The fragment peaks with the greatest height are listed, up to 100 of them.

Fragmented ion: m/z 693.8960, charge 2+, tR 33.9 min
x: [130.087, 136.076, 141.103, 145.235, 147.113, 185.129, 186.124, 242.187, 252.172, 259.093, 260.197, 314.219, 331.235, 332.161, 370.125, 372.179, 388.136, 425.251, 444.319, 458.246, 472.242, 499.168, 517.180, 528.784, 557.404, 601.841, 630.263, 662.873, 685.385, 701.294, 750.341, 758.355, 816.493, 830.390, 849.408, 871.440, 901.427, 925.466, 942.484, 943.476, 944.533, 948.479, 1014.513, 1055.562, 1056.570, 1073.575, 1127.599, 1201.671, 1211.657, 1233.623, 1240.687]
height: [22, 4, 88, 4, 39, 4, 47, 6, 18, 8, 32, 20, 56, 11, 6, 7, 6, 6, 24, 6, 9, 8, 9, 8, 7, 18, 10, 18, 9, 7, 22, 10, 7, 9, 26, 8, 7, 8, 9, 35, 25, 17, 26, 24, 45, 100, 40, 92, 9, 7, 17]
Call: (+57.02)-KKEEEELIALK
P(correct): 75%
Runners-up: K(+57.02)KEEEELIALK, 15%
Same sequence; the site is what is uncertain.
Interpreted peaks (top candidate): {"y1": 147.11, "y2": 260.20, "y3": 331.24, "y4": 444.32, "y5": 557.40, "y8": 944.53, "y9": 1073.58, "y10": 1201.67, "b1": 186.12, "b2": 314.22, "b6": 830.39, "b7": 943.48, "b7²⁺": 472.24, "b8": 1056.57, "b8²⁺": 528.78, "b9": 1127.60, "b10": 1240.69, "y1-NH3": 130.09, "y2-H2O": 242.19, "y9-H2O": 1055.56, "b3-H2O": 425.25, "b7-H2O": 925.47, "precursor-NH3²⁺": 685.39, "int IA": 185.13, "int EE": 259.09, "int EEE-H2O": 370.13, "int EEL": 372.18, "int EEE": 388.14, "int EEEE": 517.18}

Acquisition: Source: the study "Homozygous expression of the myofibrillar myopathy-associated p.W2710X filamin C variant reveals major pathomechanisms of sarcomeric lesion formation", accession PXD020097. Organism of origin: Mus musculus. Protease for the digest: trypsin. Spectra were acquired on Q Exactive.